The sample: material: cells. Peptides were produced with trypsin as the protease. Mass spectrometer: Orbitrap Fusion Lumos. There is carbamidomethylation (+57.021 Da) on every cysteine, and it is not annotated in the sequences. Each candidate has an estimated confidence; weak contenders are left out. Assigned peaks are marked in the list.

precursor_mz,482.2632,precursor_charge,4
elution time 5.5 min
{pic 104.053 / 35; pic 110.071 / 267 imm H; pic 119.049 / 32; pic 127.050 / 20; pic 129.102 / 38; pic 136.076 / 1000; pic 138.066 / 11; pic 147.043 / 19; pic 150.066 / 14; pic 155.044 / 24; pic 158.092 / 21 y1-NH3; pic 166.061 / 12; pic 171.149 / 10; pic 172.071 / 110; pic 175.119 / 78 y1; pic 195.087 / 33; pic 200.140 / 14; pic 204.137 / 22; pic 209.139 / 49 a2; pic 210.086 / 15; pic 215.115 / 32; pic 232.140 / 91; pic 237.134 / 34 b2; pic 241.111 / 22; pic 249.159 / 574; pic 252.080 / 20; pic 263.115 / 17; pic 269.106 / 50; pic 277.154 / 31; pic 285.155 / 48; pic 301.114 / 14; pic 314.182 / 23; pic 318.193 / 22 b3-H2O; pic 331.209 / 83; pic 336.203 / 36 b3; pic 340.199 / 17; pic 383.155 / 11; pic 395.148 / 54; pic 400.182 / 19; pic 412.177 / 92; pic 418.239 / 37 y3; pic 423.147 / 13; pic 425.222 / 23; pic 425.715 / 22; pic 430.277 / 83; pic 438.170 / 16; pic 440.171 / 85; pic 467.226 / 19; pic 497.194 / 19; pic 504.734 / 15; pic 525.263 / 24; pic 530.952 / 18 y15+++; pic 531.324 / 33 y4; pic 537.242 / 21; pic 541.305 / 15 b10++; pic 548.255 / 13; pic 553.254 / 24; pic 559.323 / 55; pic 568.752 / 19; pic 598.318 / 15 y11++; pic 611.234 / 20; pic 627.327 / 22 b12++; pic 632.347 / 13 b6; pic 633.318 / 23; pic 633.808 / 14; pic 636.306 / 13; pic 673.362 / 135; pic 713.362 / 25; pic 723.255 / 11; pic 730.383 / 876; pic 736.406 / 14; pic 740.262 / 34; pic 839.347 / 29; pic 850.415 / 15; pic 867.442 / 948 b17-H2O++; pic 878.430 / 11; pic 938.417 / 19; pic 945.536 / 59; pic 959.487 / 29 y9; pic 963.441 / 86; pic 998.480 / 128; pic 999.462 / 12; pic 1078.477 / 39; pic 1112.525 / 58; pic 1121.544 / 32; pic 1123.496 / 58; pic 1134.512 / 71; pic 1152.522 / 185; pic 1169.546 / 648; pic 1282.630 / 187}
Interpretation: HVVPAQVHVNGDAALKDR
Confidence: confident
Other candidates: none in contention
Modified residues: none; Elemental formula: C83H136N28O25; Calculated mass: 1925.0231 Da; Precursor error: +0.3 ppm; Intensity explained: 22%